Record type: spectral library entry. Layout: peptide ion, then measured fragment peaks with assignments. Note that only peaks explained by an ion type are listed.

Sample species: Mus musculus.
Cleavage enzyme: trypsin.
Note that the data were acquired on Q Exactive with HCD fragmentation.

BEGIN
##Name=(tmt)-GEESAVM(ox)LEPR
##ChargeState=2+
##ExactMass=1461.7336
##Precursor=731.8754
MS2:
112.087/44 [imm R-NH3] | 157.109/26 [y1-H2O] | 158.093/73 [y1-NH3] | 175.119/264 [y1] | 230.170/228 [tag ion] | 254.161/40 [y2-H2O] | 255.145/197 [y2-NH3] | 272.172/999 [y2] | 287.192/41 [b1] | 388.239/42 [a2] |
416.235/98 [b2] | 514.299/19 [y4] | 517.280/34 [a3] | 545.278/84 [b3] | 597.336/17 [y5-CH4SO] | 604.315/26 [a4] | 614.300/29 [b4-H2O] | 632.310/114 [b4] | 675.351/52 [a5] | 685.336/19 [b5-H2O] |
699.875/596 [prec-CH4SO++] | 703.346/248 [b5] | 774.421/108 [a6] | 802.416/188 [b6] | 854.473/54 [y8-CH4SO] | 885.452/187 [b7-CH4SO] | 949.453/24 [b7] | 983.516/37 [y9-CH4SO] | 998.535/78 [b8-CH4SO] | 1127.578/101 [b9-CH4SO]
END
Assignment confidence: 99%

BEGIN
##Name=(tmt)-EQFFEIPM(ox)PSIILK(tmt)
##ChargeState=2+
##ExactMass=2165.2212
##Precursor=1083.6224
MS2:
120.081/115 [imm F] | 157.099/45 [internal-PS-CO] | 167.082/27 [internal-PS-H2O] | 185.093/37 [internal-PS] | 230.171/830 [tag ion] | 245.095/110 [internal-PM(ox)] | 280.166/57 [internal-PSI-H2O] | 298.176/53 [internal-PSI] | 331.218/153 [a1] | 359.213/368 [b1] |
376.276/635 [y1] | 411.260/55 [internal-PSII] | 459.278/67 [a2] | 487.272/376 [b2] | 489.360/322 [y2] | 602.444/260 [y3] | 606.345/234 [a3] | 634.340/350 [b3] | 715.530/29 [y4] | 753.412/115 [a4] |
781.410/292 [b4] | 882.457/183 [a5] | 899.613/201 [y6] | 910.452/999 [b5] | 995.542/126 [a6] | 1023.536/301 [b6] | 1051.616/59 [prec-CH4SO++] | 1052.124/96 [prec-CH4SO++ isotope] | 1079.704/266 [y8-CH4SO]
END
Assignment confidence: 99%

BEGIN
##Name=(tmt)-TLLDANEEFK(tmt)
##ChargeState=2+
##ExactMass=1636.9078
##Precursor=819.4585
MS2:
120.081/36 [imm F] | 230.170/999 [tag ion] | 303.223/190 [a1] | 331.218/528 [b1] | 376.276/373 [y1] | 416.307/130 [a2] | 426.292/75 [b2-H2O] | 444.302/428 [b2] | 523.345/315 [y2] | 529.391/53 [a3] |
557.386/179 [b3] | 634.376/42 [y3-H2O] | 652.387/148 [y3] | 654.402/30 [b4-H2O] | 672.413/614 [b4] | 743.450/85 [b5] | 763.420/25 [y4-H2O] | 781.431/59 [y4] | 810.458/34 [prec-H2O++] | 810.955/39 [prec-NH3++] |
829.494/24 [a6] | 857.494/91 [b6] | 878.444/33 [y5-NH3] | 895.474/84 [y5] | 958.544/32 [a7] | 966.510/260 [y6] | 986.537/87 [b7] | 1081.538/105 [y7] | 1115.580/70 [b8] | 1194.622/62 [y8] |
1262.645/26 [b9] | 1307.706/43 [y9]
END
Assignment confidence: 99%

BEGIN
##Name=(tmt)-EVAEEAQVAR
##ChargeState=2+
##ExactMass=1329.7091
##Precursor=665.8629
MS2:
101.071/97 [imm Q] | 102.055/119 [imm E] | 112.087/157 [imm R-NH3] | 158.093/260 [y1-NH3] | 175.119/960 [y1] | 200.103/147 [internal-AQ] | 201.087/90 [internal-AE] | 229.130/159 [y2-NH3] | 230.170/999 [tag ion] | 246.156/86 [y2] |
328.198/96 [y3-NH3] | 331.218/429 [a1] | 359.213/809 [b1] | 430.287/184 [a2] | 458.282/375 [b2] | 529.319/328 [b3] | 544.321/466 [y5] | 630.366/71 [a4] | 658.361/497 [b4] | 673.363/192 [y6] |
787.403/600 [b5] | 802.408/101 [y7] | 858.441/378 [b6] | 873.443/254 [y8] | 972.511/334 [y9] | 986.499/351 [b7]
END
Assignment confidence: 99%